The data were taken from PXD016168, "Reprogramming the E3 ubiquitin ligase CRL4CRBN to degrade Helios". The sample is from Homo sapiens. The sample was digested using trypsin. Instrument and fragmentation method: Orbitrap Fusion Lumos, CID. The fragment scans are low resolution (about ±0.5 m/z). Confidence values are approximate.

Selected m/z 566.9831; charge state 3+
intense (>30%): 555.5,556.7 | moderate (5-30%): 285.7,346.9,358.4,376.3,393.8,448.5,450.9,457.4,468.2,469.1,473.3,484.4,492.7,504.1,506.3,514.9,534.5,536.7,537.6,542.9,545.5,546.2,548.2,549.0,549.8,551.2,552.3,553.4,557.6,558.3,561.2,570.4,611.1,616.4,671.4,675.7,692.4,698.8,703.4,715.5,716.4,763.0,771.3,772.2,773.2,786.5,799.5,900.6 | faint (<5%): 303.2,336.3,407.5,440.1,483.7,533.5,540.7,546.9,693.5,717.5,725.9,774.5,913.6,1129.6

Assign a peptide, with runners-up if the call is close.
[+229.1629]-GSLEVANQTPGLQR
Reliability: 99%

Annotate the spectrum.
p-H2O³⁺ = 561.2 | b8²⁺ = 514.9 | b5 = 715.5 | y6 = 671.4 | b6 = 786.5 | b6²⁺ = 393.8 | y5²⁺ = 285.7 | b5²⁺ = 358.4 | b4 = 616.4 | y8²⁺ = 457.4 | y5-NH3 = 553.4 | y5 = 570.4 | b7 = 900.6 | y4 = 473.3 | b7²⁺ = 450.9 | y7 = 799.5 | b13²⁺ = 763.0 | b5 isotope = 716.4 | y8 = 913.6 | y2 = 303.2 | b9 = 1129.6

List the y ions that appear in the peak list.
y2, y4, y5, y6, y7 and y8.

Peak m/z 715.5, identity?
The peak at m/z 715.5 is b5: the first 5 residues (GSLEV), charge 1+.

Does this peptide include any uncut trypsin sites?
There are none.

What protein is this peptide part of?
Chromodomain-helicase-DNA-binding protein 6 (CHD6, Q8TD26), residues 1915 to 1928.